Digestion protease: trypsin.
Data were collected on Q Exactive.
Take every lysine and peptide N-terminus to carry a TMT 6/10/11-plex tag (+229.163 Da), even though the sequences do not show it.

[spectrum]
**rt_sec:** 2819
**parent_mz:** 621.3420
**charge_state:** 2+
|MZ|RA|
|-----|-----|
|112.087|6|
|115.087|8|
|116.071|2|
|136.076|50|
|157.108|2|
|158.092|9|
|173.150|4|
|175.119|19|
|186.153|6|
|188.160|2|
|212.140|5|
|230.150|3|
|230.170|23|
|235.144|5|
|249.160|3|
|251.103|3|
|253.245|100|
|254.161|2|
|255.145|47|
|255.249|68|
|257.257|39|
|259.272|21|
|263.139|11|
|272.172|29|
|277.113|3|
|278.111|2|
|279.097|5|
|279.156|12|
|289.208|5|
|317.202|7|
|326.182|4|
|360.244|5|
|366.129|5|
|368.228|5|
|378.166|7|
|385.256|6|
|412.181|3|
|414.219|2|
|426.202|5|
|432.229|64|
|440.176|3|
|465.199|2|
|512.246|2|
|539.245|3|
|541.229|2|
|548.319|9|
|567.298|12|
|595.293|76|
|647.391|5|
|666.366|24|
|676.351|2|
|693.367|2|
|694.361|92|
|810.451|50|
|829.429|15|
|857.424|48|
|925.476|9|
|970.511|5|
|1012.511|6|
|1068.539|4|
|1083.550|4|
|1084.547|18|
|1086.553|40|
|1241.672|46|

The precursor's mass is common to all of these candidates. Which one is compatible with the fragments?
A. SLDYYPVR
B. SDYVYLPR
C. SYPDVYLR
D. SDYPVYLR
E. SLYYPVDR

Option B, SDYVYLPR. Matched b and y fragment ions: 3 for A, 13 for B, 3 for C, 7 for D and 3 for E.

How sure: 0.99
Annotation: [(112.087, "immonium R-NH3"), (136.076, "immonium Y"), (157.108, "y1-H2O"), (158.092, "y1-NH3"), (175.119, "y1"), (230.170, "tag ion"), (235.144, "internal YV-CO"), (251.103, "internal DY-CO"), (254.161, "y2-H2O"), (255.145, "y2-NH3"), (263.139, "internal YV"), (272.172, "y2"), (279.097, "internal DY"), (289.208, "a1"), (317.202, "b1"), (368.228, "y3-NH3"), (378.166, "internal DYV"), (385.256, "y3"), (414.219, "b2-H2O"), (426.202, "internal YVY"), (432.229, "b2"), (541.229, "internal DYVY"), (548.319, "y4"), (567.298, "a3"), (595.293, "b3"), (647.391, "y5"), (666.366, "a4"), (676.351, "b4-H2O"), (694.361, "b4"), (810.451, "y6"), (829.429, "a5"), (857.424, "b5"), (925.476, "y7"), (970.511, "b6"), (1241.672, "prec")]